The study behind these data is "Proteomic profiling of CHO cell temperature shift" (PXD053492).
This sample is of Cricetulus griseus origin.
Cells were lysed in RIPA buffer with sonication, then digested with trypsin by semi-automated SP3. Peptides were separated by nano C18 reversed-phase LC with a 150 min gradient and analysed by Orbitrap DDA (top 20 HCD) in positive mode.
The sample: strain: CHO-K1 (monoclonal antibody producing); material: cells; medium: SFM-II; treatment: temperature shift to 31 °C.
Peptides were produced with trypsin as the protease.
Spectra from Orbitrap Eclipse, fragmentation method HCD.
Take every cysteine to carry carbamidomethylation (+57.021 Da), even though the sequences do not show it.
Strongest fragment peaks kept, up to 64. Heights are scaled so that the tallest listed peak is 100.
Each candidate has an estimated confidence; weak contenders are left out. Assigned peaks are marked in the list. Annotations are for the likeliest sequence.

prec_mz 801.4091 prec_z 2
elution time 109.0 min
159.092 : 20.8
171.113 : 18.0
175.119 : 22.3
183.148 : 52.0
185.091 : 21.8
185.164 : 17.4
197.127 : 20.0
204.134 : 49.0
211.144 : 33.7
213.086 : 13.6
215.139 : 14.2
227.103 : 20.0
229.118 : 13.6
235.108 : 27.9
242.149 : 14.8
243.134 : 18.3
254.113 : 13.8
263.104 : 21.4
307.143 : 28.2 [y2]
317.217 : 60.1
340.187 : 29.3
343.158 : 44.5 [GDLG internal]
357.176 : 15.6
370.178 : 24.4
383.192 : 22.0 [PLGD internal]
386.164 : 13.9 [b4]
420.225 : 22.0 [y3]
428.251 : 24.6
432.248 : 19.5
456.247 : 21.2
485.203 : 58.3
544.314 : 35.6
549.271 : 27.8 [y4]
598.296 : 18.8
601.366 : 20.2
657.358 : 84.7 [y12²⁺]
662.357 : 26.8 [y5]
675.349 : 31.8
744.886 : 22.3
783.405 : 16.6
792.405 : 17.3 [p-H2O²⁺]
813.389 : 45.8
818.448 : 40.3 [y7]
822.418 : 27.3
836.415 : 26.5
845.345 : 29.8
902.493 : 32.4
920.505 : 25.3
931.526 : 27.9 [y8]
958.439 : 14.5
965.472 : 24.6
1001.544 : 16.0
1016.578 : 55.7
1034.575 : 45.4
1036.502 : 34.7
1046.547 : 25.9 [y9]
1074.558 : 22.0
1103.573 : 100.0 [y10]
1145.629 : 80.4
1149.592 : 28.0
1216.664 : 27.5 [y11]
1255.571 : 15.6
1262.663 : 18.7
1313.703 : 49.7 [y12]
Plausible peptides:
- SSNPLGDLGVLELCK	firm
Elemental formula: C68H116N18O24S; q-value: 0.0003; Organism: Cricetulus griseus; Measured neutral mass: 1600.804 Da; Peptide ends: one end was not made by the enzyme